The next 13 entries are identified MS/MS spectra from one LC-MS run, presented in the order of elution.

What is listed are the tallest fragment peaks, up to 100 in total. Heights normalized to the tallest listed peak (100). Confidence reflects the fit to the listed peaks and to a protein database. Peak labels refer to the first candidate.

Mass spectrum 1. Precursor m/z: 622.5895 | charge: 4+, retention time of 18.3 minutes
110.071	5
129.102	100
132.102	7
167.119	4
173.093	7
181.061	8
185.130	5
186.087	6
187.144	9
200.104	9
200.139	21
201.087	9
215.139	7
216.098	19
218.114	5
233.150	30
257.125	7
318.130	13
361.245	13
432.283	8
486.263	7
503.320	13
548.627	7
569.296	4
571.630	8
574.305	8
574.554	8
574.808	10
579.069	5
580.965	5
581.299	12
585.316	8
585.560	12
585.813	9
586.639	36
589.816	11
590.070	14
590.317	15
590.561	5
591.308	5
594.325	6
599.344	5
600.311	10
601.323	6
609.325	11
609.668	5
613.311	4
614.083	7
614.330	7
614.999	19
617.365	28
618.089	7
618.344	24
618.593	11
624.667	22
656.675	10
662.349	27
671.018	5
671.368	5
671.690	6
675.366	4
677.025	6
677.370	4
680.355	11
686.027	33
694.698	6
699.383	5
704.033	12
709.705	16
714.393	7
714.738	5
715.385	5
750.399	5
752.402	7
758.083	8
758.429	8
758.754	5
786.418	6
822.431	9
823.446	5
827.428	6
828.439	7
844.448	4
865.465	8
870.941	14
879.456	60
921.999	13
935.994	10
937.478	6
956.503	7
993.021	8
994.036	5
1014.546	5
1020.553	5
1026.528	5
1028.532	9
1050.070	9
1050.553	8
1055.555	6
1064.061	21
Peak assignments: 132.102 -> y(1) | 233.150 -> y(2) | 361.245 -> y(3) | 432.283 -> y(4) | 503.320 -> y(5) | 617.365 -> y(6) | 758.083 -> y(21)^3+ | 216.098 -> b(2) | 715.385 -> b(6) | 750.399 -> b(13)^2+ | 822.431 -> b(15)^2+ | 548.627 -> b(15)^3+ | 879.456 -> b(16)^2+ | 586.639 -> b(16)^3+ | 935.994 -> b(17)^2+ | 993.021 -> b(18)^2+ | 662.349 -> b(18)^3+ | 1028.532 -> b(19)^2+ | 686.027 -> b(19)^3+ | 1064.061 -> b(20)^2+ | 709.705 -> b(20)^3+ | 752.402 -> b(21)^3+ | 215.139 -> y(2)-18 | 486.263 -> y(10)-17^2+ | 677.370 -> b(12)-18^2+ | 870.941 -> b(16)-17^2+ | 1055.555 -> b(20)-17^2+ | 618.089 -> parent-18^4+ | 186.087 -> internal NA | 200.139 -> internal AK | 257.125 -> internal NAA
First choice: SQNTKRESGRKVQSGNINAAKTI
Confidence in the match: very strong, 99%

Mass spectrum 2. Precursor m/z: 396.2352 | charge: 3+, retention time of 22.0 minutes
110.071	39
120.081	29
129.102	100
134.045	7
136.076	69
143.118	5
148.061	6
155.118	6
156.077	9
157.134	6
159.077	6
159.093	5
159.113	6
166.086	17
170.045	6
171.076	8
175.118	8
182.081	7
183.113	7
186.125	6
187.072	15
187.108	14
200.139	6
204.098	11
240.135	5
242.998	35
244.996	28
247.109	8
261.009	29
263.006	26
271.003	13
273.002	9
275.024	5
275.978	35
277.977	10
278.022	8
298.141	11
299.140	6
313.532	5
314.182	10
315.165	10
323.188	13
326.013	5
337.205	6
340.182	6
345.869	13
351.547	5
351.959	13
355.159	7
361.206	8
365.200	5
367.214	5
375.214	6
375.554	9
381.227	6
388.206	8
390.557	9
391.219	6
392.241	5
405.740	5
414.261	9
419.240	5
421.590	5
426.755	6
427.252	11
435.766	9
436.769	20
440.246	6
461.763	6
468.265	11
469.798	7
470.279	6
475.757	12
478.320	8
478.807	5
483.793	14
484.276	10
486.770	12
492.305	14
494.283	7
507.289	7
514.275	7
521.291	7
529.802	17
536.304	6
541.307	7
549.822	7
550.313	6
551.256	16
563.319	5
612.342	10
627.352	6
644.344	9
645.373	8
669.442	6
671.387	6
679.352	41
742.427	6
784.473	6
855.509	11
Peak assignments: 204.098 -> y(2) | 436.769 -> y(8)^2+ | 494.283 -> y(9)^2+ | 529.802 -> y(10)^2+ | 200.139 -> b(2) | 315.165 -> b(3) | 671.387 -> b(6) | 435.766 -> b(8)^2+ | 492.305 -> b(9)^2+ | 187.072 -> y(2)-17 | 855.509 -> y(8)-17 | 521.291 -> y(10)-17^2+ | 183.113 -> b(2)-17 | 298.141 -> b(3)-17 | 426.755 -> b(8)-18^2+ | 427.252 -> b(8)-17^2+ | 483.793 -> b(9)-17^2+ | 390.557 -> parent-17^3+
First choice: KADSRLKALNA
Confidence in the match: very strong, 99%

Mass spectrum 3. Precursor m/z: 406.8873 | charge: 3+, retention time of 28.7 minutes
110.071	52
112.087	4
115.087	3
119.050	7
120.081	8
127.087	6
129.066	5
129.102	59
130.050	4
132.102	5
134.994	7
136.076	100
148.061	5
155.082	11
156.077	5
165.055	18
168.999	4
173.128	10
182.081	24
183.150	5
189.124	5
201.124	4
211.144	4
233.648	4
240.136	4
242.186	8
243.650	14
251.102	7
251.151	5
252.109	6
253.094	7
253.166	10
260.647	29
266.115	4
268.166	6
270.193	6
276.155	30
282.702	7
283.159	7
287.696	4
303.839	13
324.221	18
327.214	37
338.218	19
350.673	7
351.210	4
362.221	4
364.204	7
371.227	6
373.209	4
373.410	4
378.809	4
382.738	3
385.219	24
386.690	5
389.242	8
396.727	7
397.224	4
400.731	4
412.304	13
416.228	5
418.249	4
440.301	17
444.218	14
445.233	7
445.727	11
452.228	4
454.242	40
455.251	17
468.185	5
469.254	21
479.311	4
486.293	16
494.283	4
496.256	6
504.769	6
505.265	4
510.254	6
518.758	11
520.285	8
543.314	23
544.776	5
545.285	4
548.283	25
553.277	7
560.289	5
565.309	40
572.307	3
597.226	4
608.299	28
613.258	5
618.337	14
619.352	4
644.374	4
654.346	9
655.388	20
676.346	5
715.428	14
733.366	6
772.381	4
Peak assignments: 148.061 -> y(1) | 276.155 -> y(2) | 389.242 -> y(3) | 486.293 -> y(4) | 243.650 -> y(4)^2+ | 543.314 -> y(5) | 270.193 -> b(2) | 385.219 -> b(3) | 548.283 -> b(4) | 676.346 -> b(5) | 733.366 -> b(6) | 130.050 -> y(1)-18 | 371.227 -> y(3)-18 | 654.346 -> y(6)-17 | 544.776 -> y(9)-17^2+ | 253.166 -> b(2)-17 | 127.087 -> b(2)-17^2+ | 520.285 -> a(4) | 268.166 -> internal GPL | 112.087 -> R-17 immonium | 136.076 -> Y immonium
First choice: IRDYQGPLKE
Confidence in the match: very strong, 99%

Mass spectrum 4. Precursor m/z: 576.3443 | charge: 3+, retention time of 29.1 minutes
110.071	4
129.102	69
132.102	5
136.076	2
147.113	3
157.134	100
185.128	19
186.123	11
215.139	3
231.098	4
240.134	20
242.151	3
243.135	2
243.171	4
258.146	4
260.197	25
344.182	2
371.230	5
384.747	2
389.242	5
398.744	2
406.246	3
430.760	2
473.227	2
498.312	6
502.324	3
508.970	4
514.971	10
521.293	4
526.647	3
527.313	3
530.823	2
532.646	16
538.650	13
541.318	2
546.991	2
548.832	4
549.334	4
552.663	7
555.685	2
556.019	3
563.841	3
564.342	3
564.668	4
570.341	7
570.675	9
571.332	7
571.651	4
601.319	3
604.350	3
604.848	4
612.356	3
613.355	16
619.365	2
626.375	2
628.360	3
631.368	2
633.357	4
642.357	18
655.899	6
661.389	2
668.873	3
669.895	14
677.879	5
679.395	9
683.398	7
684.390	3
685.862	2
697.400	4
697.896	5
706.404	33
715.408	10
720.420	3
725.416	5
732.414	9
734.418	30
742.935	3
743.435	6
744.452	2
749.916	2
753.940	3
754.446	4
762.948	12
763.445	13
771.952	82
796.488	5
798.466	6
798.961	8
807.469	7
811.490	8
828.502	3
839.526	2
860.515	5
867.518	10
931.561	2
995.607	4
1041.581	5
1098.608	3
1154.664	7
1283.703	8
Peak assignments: 132.102 -> y(1) | 260.197 -> y(2) | 389.242 -> y(3) | 502.324 -> y(4) | 631.368 -> y(5) | 732.414 -> y(6) | 860.515 -> y(7) | 430.760 -> y(7)^2+ | 679.395 -> y(12)^2+ | 743.435 -> y(13)^2+ | 771.952 -> y(14)^2+ | 514.971 -> y(14)^3+ | 828.502 -> y(15)^2+ | 552.663 -> y(15)^3+ | 185.128 -> b(2) | 242.151 -> b(3) | 796.488 -> b(8) | 398.744 -> b(8)^2+ | 867.518 -> b(9) | 995.607 -> b(10) | 498.312 -> b(10)^2+ | 548.832 -> b(11)^2+ | 613.355 -> b(12)^2+ | 669.895 -> b(13)^2+ | 734.418 -> b(14)^2+ | 798.466 -> b(15)^2+ | 243.171 -> y(2)-17 | 371.230 -> y(3)-18 | 762.948 -> y(14)-18^2+ | 763.445 -> y(14)-17^2+ | 604.350 -> b(12)-18^2+ | 604.848 -> b(12)-17^2+ | 661.389 -> b(13)-17^2+ | 725.416 -> b(14)-18^2+ | 157.134 -> a(2) | 839.526 -> a(9) | 570.341 -> parent-18^3+ | 570.675 -> parent-17^3+ | 186.123 -> internal GK | 215.139 -> internal EI-28 | 231.098 -> internal TE | 240.134 -> internal EK-18 | 243.135 -> internal EI | 258.146 -> internal EK | 344.182 -> internal TEI | 473.227 -> internal TEIE | 549.334 -> b(11)^2+ 13C
First choice: AIGKARQAAKTEIEKL
Confidence in the match: very strong, 99%

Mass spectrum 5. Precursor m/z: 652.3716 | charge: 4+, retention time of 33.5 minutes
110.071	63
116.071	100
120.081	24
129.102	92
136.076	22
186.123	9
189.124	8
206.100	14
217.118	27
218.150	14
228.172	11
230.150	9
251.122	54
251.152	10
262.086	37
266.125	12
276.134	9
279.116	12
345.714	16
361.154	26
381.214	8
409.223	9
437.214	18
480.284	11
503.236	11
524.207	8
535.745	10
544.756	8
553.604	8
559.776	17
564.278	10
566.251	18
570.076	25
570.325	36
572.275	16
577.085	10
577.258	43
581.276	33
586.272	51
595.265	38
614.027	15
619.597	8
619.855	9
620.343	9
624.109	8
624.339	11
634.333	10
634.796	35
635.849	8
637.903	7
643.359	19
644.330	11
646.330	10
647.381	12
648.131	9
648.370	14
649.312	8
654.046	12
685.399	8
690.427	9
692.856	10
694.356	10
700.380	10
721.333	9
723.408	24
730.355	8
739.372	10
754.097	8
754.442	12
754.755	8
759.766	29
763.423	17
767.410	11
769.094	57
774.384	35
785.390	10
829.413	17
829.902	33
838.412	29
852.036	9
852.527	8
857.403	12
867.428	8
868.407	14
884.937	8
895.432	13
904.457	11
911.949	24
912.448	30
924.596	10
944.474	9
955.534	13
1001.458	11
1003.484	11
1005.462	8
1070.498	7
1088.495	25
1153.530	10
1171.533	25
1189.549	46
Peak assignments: 189.124 -> y(2) | 767.410 -> y(7) | 904.457 -> y(8) | 700.380 -> b(6) | 955.534 -> b(9) | 614.027 -> b(16)^3+ | 685.399 -> b(18)^3+ | 723.408 -> b(19)^3+ | 769.094 -> b(20)^3+ | 110.071 -> H immonium
First choice: KRAQSELAAHQKKILHVDNHIGI
Confidence in the match: strong, 90%

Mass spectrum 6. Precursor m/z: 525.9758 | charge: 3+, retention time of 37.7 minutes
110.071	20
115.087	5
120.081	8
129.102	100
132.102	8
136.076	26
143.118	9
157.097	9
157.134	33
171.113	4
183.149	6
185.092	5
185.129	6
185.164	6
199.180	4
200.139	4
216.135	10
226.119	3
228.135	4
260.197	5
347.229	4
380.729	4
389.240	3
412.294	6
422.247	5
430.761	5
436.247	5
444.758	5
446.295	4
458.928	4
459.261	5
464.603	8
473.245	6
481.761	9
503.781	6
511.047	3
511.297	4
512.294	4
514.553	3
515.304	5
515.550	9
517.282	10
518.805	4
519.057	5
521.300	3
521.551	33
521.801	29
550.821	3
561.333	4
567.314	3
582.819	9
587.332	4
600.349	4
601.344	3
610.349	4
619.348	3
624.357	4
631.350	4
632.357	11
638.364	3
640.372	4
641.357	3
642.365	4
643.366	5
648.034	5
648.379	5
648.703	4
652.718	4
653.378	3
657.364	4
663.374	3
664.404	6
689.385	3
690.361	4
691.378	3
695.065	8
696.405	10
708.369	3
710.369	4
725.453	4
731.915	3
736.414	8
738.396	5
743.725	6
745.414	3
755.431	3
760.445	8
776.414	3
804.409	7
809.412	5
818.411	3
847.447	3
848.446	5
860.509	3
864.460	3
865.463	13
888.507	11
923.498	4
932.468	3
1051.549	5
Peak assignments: 132.102 -> y(1) | 260.197 -> y(2) | 347.229 -> y(3) | 446.295 -> y(4) | 561.333 -> y(5) | 708.369 -> y(6) | 809.412 -> y(7) | 1051.549 -> y(9) | 582.819 -> y(10)^2+ | 632.357 -> y(11)^2+ | 696.405 -> y(12)^2+ | 464.603 -> y(12)^3+ | 185.129 -> b(2) | 412.294 -> b(4) | 690.361 -> y(6)-18 | 745.414 -> y(7)-64 | 550.821 -> y(10)-64^2+ | 664.404 -> y(12)-64^2+ | 157.134 -> a(2)
First choice: AIKVLNKTM[Oxidation]DVSKL
Confidence in the match: very strong, 99%

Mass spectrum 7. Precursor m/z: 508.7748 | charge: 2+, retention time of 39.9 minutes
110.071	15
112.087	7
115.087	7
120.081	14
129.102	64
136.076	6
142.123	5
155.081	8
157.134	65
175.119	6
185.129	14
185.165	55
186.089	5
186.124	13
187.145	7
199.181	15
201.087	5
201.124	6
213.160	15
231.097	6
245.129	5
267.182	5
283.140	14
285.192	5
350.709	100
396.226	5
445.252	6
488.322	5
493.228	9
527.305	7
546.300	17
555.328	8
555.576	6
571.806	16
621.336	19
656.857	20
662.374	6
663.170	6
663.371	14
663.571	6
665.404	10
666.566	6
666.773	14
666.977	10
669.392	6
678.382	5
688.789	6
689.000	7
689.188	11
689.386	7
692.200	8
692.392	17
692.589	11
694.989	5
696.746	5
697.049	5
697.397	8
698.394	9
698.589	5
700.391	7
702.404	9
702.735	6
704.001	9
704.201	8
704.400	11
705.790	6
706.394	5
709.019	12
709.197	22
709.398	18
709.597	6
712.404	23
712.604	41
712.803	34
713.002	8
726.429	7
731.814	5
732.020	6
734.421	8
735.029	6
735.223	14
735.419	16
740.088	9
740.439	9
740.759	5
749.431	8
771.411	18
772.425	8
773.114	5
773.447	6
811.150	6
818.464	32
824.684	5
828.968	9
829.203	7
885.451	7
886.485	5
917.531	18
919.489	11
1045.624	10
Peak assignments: 493.228 -> y(4) | 621.336 -> y(5) | 734.421 -> y(6) | 919.489 -> y(8) | 155.081 -> b(2) | 283.140 -> b(3) | 396.226 -> b(4) | 231.097 -> y(2)-18 | 120.081 -> F immonium
First choice: PGQLKPFET
Confidence in the match: strong, 90%

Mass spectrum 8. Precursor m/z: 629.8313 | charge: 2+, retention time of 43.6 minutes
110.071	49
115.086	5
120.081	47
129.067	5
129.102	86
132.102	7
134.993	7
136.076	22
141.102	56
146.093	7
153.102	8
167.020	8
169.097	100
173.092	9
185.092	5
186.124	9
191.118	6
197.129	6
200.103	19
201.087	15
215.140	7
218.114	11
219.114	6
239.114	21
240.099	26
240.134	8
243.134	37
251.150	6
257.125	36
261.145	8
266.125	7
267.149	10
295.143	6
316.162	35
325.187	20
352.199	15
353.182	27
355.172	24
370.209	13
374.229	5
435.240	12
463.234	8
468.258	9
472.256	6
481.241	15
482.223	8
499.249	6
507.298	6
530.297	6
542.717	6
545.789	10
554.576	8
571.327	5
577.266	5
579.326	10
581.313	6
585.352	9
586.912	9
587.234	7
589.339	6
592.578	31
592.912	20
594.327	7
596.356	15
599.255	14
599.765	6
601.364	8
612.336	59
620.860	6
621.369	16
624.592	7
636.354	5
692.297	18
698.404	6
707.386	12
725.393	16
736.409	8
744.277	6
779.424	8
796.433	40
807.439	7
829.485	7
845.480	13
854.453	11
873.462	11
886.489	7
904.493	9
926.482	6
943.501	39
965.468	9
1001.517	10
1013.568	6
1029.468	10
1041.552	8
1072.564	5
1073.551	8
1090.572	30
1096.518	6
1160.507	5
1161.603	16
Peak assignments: 218.114 -> y(2) | 355.172 -> y(3) | 468.258 -> y(4) | 596.356 -> y(5) | 725.393 -> y(6) | 796.433 -> y(7) | 943.501 -> y(8) | 472.256 -> y(8)^2+ | 1090.572 -> y(9) | 545.789 -> y(9)^2+ | 1161.603 -> y(10) | 581.313 -> y(10)^2+ | 169.097 -> b(2) | 316.162 -> b(3) | 463.234 -> b(4) | 904.493 -> b(8) | 1041.552 -> b(9) | 200.103 -> y(2)-18 | 201.087 -> y(2)-17 | 579.326 -> y(5)-17 | 707.386 -> y(6)-18 | 926.482 -> y(8)-17 | 1072.564 -> y(9)-18 | 1073.551 -> y(9)-17 | 886.489 -> b(8)-18 | 141.102 -> a(2) | 435.240 -> a(4) | 191.118 -> internal AF-28 | 219.114 -> internal AF | 251.150 -> internal LH | 266.125 -> internal HQ | 267.149 -> internal FF-28 | 295.143 -> internal FF | 110.071 -> H immonium | 120.081 -> F immonium
First choice: PAFFAEKLHQA
Confidence in the match: very strong, 99%

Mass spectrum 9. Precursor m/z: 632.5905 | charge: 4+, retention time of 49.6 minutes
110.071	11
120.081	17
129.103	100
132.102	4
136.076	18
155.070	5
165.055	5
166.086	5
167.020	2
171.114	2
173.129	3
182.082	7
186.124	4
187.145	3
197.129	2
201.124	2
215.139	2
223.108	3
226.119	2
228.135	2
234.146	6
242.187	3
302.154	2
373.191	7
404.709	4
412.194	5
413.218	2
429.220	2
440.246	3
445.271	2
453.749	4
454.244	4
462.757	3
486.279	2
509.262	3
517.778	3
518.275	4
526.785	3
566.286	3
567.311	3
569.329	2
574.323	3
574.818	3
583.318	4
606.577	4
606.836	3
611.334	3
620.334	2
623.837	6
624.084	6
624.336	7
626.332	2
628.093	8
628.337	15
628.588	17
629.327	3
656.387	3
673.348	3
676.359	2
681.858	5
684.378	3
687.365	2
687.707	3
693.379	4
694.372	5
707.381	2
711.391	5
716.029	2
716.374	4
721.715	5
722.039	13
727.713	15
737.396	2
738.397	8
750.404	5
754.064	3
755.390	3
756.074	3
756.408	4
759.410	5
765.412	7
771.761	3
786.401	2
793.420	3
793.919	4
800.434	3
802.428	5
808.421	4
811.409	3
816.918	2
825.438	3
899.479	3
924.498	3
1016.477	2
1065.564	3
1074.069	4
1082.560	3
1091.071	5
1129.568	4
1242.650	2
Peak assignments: 234.146 -> y(2) | 620.334 -> y(6) | 445.271 -> y(8)^2+ | 681.858 -> y(12)^2+ | 738.397 -> y(13)^2+ | 802.428 -> y(14)^2+ | 800.434 -> y(22)^3+ | 429.220 -> b(4) | 711.391 -> b(7) | 825.438 -> b(8) | 413.218 -> b(8)^2+ | 924.498 -> b(9) | 462.757 -> b(9)^2+ | 526.785 -> b(10)^2+ | 583.318 -> b(11)^2+ | 755.390 -> b(14)^2+ | 693.379 -> b(19)^3+ | 1091.071 -> b(20)^2+ | 727.713 -> b(20)^3+ | 765.412 -> b(21)^3+ | 759.410 -> y(7)-17 | 673.348 -> y(12)-17^2+ | 793.420 -> y(14)-18^2+ | 793.919 -> y(14)-17^2+ | 412.194 -> b(4)-17 | 694.372 -> b(7)-17 | 808.421 -> b(8)-17 | 404.709 -> b(8)-17^2+ | 453.749 -> b(9)-18^2+ | 454.244 -> b(9)-17^2+ | 517.778 -> b(10)-18^2+ | 518.275 -> b(10)-17^2+ | 574.323 -> b(11)-18^2+ | 574.818 -> b(11)-17^2+ | 811.409 -> b(15)-17^2+ | 1082.560 -> b(20)-17^2+ | 628.093 -> parent-18^4+ | 628.337 -> parent-17^4+ | 628.588 -> parent-17^4+ 13C
First choice: QGSRPGKNVQLTENEIRGLCLKS
Confidence in the match: very strong, 99%

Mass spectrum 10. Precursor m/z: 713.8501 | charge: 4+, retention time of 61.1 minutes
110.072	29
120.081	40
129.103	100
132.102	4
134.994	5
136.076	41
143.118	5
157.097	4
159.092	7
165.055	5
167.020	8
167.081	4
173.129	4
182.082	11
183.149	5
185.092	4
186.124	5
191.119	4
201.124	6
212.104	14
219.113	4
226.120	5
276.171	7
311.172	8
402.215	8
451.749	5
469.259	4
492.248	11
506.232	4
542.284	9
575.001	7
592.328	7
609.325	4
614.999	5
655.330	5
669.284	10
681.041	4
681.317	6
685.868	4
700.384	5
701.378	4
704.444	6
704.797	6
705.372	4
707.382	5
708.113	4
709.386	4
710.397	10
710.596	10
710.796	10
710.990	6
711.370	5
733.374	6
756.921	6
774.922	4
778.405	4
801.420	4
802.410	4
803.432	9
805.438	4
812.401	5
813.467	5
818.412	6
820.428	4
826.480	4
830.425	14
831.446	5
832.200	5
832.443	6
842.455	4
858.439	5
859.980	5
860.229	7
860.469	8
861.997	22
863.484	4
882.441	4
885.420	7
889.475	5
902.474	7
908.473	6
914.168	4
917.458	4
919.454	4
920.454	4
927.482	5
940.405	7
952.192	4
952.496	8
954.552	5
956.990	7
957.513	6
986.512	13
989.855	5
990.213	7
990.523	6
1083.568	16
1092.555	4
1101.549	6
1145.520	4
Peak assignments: 182.082 -> y(1) | 492.248 -> y(4) | 986.512 -> y(8) | 1083.568 -> y(9) | 542.284 -> y(9)^2+ | 908.473 -> y(15)^2+ | 956.990 -> y(16)^2+ | 1092.555 -> y(19)^2+ | 276.171 -> b(2) | 506.232 -> b(4) | 669.284 -> b(5) | 940.405 -> b(8) | 885.420 -> b(15)^2+ | 311.172 -> internal PNV | 592.328 -> internal PPLFH | 701.378 -> internal PPKCKF | 733.374 -> internal PKCKFE | 110.072 -> H immonium | 120.081 -> F immonium | 136.076 -> Y immonium
First choice: FKDDYPSSPPKCKFEPPLFHPNVY
Confidence in the match: strong, 90%

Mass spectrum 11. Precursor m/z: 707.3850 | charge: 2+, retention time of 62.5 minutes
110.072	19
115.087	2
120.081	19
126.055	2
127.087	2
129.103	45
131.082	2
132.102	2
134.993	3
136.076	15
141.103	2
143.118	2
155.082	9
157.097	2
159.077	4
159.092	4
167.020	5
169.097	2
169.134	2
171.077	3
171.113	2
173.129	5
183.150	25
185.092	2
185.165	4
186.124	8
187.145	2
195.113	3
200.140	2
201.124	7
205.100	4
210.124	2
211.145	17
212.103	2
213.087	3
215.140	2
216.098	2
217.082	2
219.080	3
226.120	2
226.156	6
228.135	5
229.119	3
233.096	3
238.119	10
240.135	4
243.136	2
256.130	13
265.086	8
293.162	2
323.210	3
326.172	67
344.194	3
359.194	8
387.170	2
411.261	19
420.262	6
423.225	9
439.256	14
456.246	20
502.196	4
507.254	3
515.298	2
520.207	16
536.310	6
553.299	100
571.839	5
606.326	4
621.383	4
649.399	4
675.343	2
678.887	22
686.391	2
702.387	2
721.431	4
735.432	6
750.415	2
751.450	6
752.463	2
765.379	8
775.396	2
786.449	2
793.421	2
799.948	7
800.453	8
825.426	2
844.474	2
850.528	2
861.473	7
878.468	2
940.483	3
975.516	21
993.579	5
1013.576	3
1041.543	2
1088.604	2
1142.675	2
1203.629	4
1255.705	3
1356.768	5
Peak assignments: 359.194 -> y(3) | 456.246 -> y(4) | 553.299 -> y(5) | 765.379 -> y(7) | 878.468 -> y(8) | 975.516 -> y(9) | 1088.604 -> y(10) | 1203.629 -> y(11) | 211.145 -> b(2) | 326.172 -> b(3) | 439.256 -> b(4) | 536.310 -> b(5) | 649.399 -> b(6) | 861.473 -> b(8) | 183.150 -> a(2) | 411.261 -> a(4) | 185.092 -> internal PD-28 | 195.113 -> internal PP | 201.124 -> internal LD-28 | 213.087 -> internal PD | 226.156 -> internal PK | 229.119 -> internal LD | 323.210 -> internal PPK | 420.262 -> internal PPPK | 423.225 -> internal PIPD
First choice: PLDIPIPDPPPKD
Confidence in the match: very strong, 99%
Another precursor seems to contribute: TGGKYVPRAVLVDLEPGTMD/3 at m/z 706.70, with 159.077 -> b(2) | 216.098 -> b(3) | 265.086 -> y(2) | 344.194 -> b(4) | 507.254 -> b(5) | 520.207 -> y(5) | 606.326 -> b(6) | 1142.675 -> b(11) | 1356.768 -> b(13)

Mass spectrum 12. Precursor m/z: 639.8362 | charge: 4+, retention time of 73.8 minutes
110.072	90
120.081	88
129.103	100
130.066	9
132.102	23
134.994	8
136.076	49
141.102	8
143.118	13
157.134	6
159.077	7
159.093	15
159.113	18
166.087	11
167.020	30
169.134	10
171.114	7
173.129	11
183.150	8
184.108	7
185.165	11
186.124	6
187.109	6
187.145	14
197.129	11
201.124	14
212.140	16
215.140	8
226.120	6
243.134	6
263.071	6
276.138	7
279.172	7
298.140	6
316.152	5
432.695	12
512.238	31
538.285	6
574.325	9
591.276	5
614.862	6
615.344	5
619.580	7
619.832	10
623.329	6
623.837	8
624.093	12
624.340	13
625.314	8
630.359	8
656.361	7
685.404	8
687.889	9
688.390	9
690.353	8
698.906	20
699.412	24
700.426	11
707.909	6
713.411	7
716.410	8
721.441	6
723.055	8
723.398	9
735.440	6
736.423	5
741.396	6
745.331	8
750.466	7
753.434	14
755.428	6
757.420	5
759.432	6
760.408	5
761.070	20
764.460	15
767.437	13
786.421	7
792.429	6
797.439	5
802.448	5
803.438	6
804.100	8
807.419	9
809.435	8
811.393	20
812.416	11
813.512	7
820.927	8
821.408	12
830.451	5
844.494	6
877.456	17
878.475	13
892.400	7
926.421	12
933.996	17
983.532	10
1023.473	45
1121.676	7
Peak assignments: 132.102 -> y(1) | 279.172 -> y(2) | 811.393 -> y(6) | 926.421 -> y(7) | 1023.473 -> y(8) | 512.238 -> y(8)^2+ | 877.456 -> y(15)^2+ | 933.996 -> y(16)^2+ | 983.532 -> y(17)^2+ | 761.070 -> y(20)^3+ | 276.138 -> b(2) | 591.276 -> b(5) | 690.353 -> b(6) | 803.438 -> b(7) | 614.862 -> b(11)^2+ | 698.906 -> b(13)^2+ | 767.437 -> b(14)^2+ | 212.140 -> b(2)-64 | 623.837 -> parent-64^4+ | 298.140 -> internal DSL-18 | 316.152 -> internal DSL | 110.072 -> H immonium | 120.081 -> F immonium | 159.093 -> W immonium | 624.093 -> parent-64^4+ 13C | 624.340 -> parent-64^4+ 13C2 | 699.412 -> b(13)^2+ 13C
First choice: M[Oxidation]KDSLVLLGRVPAHPDSRCWFL
Confidence in the match: very strong, 99%

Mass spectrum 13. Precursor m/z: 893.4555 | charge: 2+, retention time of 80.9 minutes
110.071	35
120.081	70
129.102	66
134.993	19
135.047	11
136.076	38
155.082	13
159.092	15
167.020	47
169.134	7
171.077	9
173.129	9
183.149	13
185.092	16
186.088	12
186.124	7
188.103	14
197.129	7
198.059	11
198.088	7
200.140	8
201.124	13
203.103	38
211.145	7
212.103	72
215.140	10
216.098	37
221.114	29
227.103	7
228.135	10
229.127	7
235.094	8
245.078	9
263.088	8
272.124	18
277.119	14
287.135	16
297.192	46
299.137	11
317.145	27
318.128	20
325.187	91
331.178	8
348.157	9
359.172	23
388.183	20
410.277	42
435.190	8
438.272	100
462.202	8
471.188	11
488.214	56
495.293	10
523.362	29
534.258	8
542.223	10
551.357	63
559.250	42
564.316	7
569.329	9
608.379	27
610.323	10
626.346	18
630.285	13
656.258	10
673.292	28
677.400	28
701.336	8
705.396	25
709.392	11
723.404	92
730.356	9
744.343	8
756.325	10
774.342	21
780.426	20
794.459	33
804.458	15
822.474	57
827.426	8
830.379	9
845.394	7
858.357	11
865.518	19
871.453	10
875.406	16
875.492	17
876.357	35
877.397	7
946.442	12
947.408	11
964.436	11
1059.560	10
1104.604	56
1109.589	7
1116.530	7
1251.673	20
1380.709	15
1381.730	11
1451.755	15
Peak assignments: 221.114 -> y(2) | 964.436 -> y(9) | 155.082 -> b(2) | 212.103 -> b(3) | 325.187 -> b(4) | 438.272 -> b(5) | 551.357 -> b(6) | 608.379 -> b(7) | 723.404 -> b(8) | 822.474 -> b(9) | 1104.604 -> b(12) | 1251.673 -> b(13) | 1380.709 -> b(14) | 1451.755 -> b(15) | 203.103 -> y(2)-18 | 317.145 -> y(3)-18 | 318.128 -> y(3)-17 | 388.183 -> y(4)-18 | 947.408 -> y(9)-17 | 705.396 -> b(8)-18 | 804.458 -> b(9)-18 | 875.492 -> b(10)-18 | 297.192 -> a(4) | 410.277 -> a(5) | 523.362 -> a(6) | 186.088 -> internal AN | 188.103 -> internal NT-28 | 198.088 -> internal NT-18 | 216.098 -> internal NT | 228.135 -> internal GGL | 272.124 -> internal GDV | 277.119 -> internal FE | 287.135 -> internal ANT | 348.157 -> internal FEA | 359.172 -> internal PNF | 462.202 -> internal NFEA | 488.214 -> internal PNFE | 559.250 -> internal PNFEA | 673.292 -> internal PNFEAN | 120.081 -> F immonium
First choice: PGGLLLGDVAPNFEANTT
Confidence in the match: very strong, 99%

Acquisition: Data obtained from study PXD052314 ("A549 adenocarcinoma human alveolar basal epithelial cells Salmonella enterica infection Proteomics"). The study covers Escherichia coli and Homo sapiens. The study asks whether proteasome-derived peptides act as antimicrobial defense peptides and how proteasome composition changes during bacterial infection. A549 lung epithelial cells were infected with Salmonella enterica for 1 or 4 hours in triplicate and analysed by whole-cell shotgun proteomics, peptidomics of proteasome-derived peptides (MAPP) and proteasome pull-down proteomics. Sample conditions: strain: A549; material: cells. The workflow contained no protease digestion step. MS instrument: Orbitrap Exploris 480 | fragmentation: HCD.